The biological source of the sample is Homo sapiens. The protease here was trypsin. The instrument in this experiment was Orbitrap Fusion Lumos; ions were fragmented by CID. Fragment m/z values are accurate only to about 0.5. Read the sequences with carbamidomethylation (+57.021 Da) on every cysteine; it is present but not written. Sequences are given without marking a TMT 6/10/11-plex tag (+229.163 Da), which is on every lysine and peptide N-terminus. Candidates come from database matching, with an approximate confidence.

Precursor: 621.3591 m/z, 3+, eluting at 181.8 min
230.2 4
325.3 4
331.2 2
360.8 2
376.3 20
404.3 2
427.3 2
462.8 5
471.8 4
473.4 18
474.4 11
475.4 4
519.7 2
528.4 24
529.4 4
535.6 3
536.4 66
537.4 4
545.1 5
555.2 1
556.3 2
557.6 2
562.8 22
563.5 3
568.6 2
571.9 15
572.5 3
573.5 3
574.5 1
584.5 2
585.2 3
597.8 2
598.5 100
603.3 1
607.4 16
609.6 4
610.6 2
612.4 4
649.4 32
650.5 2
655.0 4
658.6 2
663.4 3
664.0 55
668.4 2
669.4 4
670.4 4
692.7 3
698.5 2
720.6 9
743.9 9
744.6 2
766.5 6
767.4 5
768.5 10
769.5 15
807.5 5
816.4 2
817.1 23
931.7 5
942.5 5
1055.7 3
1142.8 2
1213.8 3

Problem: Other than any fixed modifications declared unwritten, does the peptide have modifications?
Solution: No, nothing to report.

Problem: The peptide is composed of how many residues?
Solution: 12 residues.

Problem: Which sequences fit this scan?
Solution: WLSPTQLSALCK (prob. 99%)

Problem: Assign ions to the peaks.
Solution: 376.3: y1, 536.4: y2, 649.4: y3, 325.3: y3^2, 720.6: y4, 807.5: y5, 404.3: y5^2, 529.4: b2, 942.5: b6, 471.8: b6^2, 1055.7: b7, 528.4: b7^2, 1142.8: b8, 571.9: b8^2, 1213.8: b9, 607.4: b9^2, 664.0: b10^2, 743.9: b11^2, 462.8: b6-H2O^2, 562.8: b8-H2O^2, 655.0: b10-H2O^2, 598.5: b9-H2O^2 or b3-H2O, 537.4: y2 M+1, 650.5: y3 M+1

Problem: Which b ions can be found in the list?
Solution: b2, b6, b7, b8, b9, b10 and b11.